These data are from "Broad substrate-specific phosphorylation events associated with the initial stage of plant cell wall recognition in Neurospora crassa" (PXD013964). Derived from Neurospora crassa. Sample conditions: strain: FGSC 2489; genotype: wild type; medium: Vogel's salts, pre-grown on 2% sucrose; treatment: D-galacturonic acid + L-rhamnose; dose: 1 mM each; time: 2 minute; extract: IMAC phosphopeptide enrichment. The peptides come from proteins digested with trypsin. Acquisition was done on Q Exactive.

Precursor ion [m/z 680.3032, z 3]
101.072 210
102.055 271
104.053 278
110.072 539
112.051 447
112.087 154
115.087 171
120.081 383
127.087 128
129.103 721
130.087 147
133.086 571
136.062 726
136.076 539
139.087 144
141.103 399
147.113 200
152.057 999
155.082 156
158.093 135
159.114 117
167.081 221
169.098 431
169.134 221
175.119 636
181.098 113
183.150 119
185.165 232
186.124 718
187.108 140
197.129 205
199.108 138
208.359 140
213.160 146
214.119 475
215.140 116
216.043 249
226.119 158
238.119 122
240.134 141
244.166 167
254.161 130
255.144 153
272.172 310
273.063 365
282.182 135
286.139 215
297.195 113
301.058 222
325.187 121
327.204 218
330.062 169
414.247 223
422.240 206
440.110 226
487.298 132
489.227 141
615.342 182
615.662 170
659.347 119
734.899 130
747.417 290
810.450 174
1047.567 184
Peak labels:
101.072,immonium Q
104.053,immonium M
110.072,immonium H
112.087,immonium R-NH3
136.076,immonium Y
158.093,y1-NH3
175.119,y1
185.165,a2
213.160,b2
282.182,b3-H3PO4
487.298,y4
659.347,y11-H3PO4^2+
747.417,y6
ID: VLS(ph)PM(ox)HIHNS(ph)PYQLAR
Confidence: good, 90%
Chemical formula: C83H133N25O29P2S
Theoretical neutral mass: 2037.8897 Da
Mass error: -0.9 ppm
Intensity explained: 21%
Bonds covered: 4 of 15
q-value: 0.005
Protein match: Origin recognition complex subunit 1 (NCU02965, Q7SH04)
Species: Neurospora crassa
Observed mass: 2037.888 Da
Order not fixed by the main ion series: V1-L2, S3-S10, P11-Y12, Q13-A15